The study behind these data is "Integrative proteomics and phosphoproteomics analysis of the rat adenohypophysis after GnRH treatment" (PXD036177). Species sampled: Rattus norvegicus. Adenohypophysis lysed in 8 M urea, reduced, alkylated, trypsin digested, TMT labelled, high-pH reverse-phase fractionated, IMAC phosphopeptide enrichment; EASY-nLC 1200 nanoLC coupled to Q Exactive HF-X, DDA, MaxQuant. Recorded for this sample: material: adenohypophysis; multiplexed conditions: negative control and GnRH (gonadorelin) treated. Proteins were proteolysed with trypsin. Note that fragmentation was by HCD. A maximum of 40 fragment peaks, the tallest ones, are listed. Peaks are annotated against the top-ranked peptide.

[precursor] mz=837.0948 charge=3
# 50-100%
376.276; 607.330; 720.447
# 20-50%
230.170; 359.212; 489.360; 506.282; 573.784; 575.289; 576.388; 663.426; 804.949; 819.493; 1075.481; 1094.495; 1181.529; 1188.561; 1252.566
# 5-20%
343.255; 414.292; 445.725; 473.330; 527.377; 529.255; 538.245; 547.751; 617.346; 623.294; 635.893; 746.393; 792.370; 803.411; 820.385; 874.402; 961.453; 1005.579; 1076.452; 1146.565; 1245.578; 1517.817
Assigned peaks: 376.276 y1+, 489.360 y2+, 576.388 y3+, 663.426 y4+, 720.447 y5+, 1005.579 y8+, 575.289 b3+, 874.402 b6+, 1075.481 b9+, 1188.561 b10+, 1245.578 b11+, 230.170 tag ion
Leading candidate: [+229.1629]-TEDPSDSGGLGSTADAVGSSLK[+229.1629]
Confidence: 99%
Calculated monoisotopic mass: 2508.2597 Da; Intensity explained: 41%; Backbone bonds with an ion: 11 of 21; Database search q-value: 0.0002; Source protein: Golgin A3 (Golga3, D3ZLD5); Taxon: Rattus norvegicus; Observed mass: 2508.263 Da; Residues whose order the peaks leave open: T1-D3, P4-D6, S7-G9, S12-A14, D15-V17